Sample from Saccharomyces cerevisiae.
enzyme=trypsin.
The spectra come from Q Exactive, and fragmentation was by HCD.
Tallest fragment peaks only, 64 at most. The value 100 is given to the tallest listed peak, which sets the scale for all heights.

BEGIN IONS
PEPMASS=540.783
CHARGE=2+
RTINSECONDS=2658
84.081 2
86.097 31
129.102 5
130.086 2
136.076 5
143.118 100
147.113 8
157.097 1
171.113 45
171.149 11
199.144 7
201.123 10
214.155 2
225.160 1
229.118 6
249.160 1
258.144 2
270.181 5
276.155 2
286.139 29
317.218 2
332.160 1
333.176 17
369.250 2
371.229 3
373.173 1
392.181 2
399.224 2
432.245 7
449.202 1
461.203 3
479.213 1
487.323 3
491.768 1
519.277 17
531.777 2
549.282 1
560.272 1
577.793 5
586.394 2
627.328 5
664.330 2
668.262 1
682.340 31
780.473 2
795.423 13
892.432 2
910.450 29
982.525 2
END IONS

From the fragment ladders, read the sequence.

For the precursor at m/z 540.783 in charge state 2+, the neutral mass is 1079.551 Da.

y ladder, starting at 19.018 for water plus a proton, read from the C-terminus:
y1 147.113: +128.095 = K
y2 276.155: +129.042 = E
y3 333.176: +57.021 = G
y4 432.245: +99.069 = V
y5 519.277: +87.032 = S
y6 682.340: +163.063 = Y
y7 795.423: +113.083 = L/I
y8 910.450: +115.027 = D
From the final y ion to the whole peptide (MH+): 170.11 = a gap, perhaps A + V, or G + L/I

b ladder (N-terminus first), start = proton (1.007):
b2 171.113: +170.106 = a gap, perhaps A + V, or G + L/I
b3 286.139: +115.026 = D
b4 399.224: +113.085 = L/I

The steps fix [gap 170.106]DLYSVGEK, where a mass stands for residues that they leave open. Each L may be isoleucine.

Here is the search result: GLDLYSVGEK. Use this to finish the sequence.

- GL: calculated 170.106, observed 170.106
Calculated mass 1079.550 Da; observed 1079.551 Da.

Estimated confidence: 99%
Interpreted peaks:
* 84.08 = imm. K-NH3
* 86.10 = imm. L/I
* 129.10 = y_1-H2O
* 130.09 = y_1-NH3
* 136.08 = imm. Y
* 143.12 = a_2
* 147.11 = y_1
* 157.10 = VG internal
* 171.11 = b_2
* 201.12 = LD-CO internal
* 229.12 = LD internal
* 258.14 = a_3
* 276.16 = y_2
* 286.14 = b_3
* 333.18 = y_3
* 371.23 = a_4
* 373.17 = SVGE internal
* 392.18 = DLY internal
* 399.22 = b_4
* 432.25 = y_4
* 479.21 = DLYS internal
* 519.28 = y_5
* 531.78 = prec-H2O++
* 664.33 = y_6-H2O
* 682.34 = y_6
* 795.42 = y_7
* 892.43 = y_8-H2O
* 910.45 = y_8